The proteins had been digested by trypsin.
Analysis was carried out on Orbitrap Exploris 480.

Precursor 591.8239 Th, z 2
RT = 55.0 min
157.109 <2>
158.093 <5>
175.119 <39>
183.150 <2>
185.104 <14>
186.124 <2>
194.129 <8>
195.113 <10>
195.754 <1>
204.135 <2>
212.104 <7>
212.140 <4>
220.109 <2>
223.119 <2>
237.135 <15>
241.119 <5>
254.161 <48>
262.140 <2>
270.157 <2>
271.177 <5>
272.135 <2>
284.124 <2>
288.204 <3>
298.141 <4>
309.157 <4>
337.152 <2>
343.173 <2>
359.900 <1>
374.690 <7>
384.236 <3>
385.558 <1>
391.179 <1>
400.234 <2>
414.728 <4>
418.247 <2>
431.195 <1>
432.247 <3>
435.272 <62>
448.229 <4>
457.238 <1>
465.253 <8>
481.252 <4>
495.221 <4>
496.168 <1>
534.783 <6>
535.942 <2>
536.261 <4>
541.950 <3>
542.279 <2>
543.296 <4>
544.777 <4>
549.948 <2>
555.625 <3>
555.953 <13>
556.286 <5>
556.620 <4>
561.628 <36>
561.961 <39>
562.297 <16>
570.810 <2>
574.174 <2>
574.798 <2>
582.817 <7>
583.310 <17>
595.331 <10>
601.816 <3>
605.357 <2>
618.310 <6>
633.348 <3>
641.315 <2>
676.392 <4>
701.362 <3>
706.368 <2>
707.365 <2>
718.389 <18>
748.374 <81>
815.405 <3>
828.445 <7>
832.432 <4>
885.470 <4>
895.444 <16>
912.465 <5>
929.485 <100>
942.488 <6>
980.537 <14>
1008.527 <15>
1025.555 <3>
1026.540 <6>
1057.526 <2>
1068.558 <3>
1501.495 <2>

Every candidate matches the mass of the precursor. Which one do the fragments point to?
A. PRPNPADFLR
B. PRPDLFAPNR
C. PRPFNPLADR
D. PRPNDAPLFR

Candidate A: PRPNPADFLR. Matched fragment ions of the b and y series: 15 for A, 7 for B, 7 for C and 11 for D.

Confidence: confident, 99%
Peak assignments:
* 175.119 = y1
* 288.204 = y2
* 435.272 = y3
* 718.389 = y6
* 832.432 = y7
* 929.485 = y8
* 543.296 = y9(2+)
* 254.161 = b2
* 465.253 = b4
* 633.348 = b6
* 748.374 = b7
* 374.690 = b7(2+)
* 895.444 = b8
* 448.229 = b8(2+)
* 1008.527 = b9
* 157.109 = y1-H2O
* 158.093 = y1-NH3
* 271.177 = y2-NH3
* 418.247 = y3-NH3
* 701.362 = y6-NH3
* 815.405 = y7-NH3
* 912.465 = y8-NH3
* 1068.558 = y9-NH3
* 534.783 = y9-NH3(2+)
* 237.135 = b2-NH3
* 605.357 = a6
* 980.537 = a9
* 582.817 = precursor-H2O(2+)
* 583.310 = precursor-NH3(2+)
* 212.104 = internal-PN
* 284.124 = internal-PAD
* 309.157 = internal-PNP
* 431.195 = internal-PADF
* 495.221 = internal-PNPAD